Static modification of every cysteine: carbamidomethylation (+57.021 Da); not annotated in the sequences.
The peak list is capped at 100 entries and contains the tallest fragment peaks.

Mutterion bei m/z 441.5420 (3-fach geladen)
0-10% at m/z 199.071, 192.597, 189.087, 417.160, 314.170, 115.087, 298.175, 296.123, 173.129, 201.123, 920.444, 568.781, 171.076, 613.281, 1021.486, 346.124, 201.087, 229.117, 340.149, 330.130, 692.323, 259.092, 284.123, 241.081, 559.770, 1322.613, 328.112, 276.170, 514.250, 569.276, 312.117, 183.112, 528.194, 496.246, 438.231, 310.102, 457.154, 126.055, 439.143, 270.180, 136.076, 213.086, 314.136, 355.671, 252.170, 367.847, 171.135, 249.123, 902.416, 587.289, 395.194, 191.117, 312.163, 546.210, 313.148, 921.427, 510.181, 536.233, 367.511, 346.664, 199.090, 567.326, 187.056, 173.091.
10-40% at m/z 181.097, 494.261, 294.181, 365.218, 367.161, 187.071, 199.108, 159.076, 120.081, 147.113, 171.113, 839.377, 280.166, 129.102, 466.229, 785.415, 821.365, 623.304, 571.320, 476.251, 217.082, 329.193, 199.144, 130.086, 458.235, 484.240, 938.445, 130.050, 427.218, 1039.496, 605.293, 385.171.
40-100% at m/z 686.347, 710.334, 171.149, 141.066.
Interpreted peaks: {"immonium F": 120.081, "y1-H2O": 129.102, "y1-NH3": 130.086, "y1": 147.113, "a2": 159.076, "int. PT-CO": 171.113, "int. EA-CO": 173.091, "int. TV-CO": 173.129, "int. PT-H2O": 181.097, "y3++": 183.112, "b2": 187.071, "int. ES-CO": 189.087, "int. ES-H2O": 199.071, "int. PT": 199.108, "int. EA": 201.087, "int. TV": 201.123, "int. DP": 213.086, "int. ES": 217.082, "int. VE": 229.117, "int. EE-H2O": 241.081, "int. EE": 259.092, "y2-H2O": 276.170, "int. PTV-H2O": 280.166, "b3": 284.123, "y2": 294.181, "int. DPT-H2O": 296.123, "int. PTV": 298.175, "int. EEA-H2O": 312.117, "int. DPT": 314.136, "int. ESE-H2O": 328.112, "int. EEA": 330.130, "int. ESE": 346.124, "y6-H2O++": 346.664, "y6++": 355.671, "y3": 365.218, "b4-H2O": 367.161, "b4": 385.171, "int. SEEA": 417.160, "int. PTVE": 427.218, "b5-H2O": 466.229, "y4-H2O": 476.251, "b5": 484.240, "y4": 494.261, "int. PTVES": 514.250, "y10-H2O++": 559.770, "y10++": 568.781, "y5-H2O": 605.293, "b6": 613.281, "y5": 623.304, "y6-H2O": 692.323, "y6": 710.334, "y7-H2O": 821.365, "y7": 839.377, "y8-H2O": 920.444, "y8-NH3": 921.427, "y8": 938.445, "y9-H2O": 1021.486, "y9": 1039.496, "p": 1322.613}
Rank 1: ADPTVESEEAFK (very high)
PTMs: none | Share of listed intensity explained: 68% | Bonds covered: 10 of 11 | From protein: Mortality factor 4-like protein 2 (MORF4L2, Q15014) | Residues: 105-116 | Taxon: Homo sapiens | Precursor neutral mass: 1321.604 Da | Order not shown by the fragments: A1-D2

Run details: Source organism: Homo sapiens. Enzymatic digestion was performed using trypsin. Acquired with HCD fragmentation.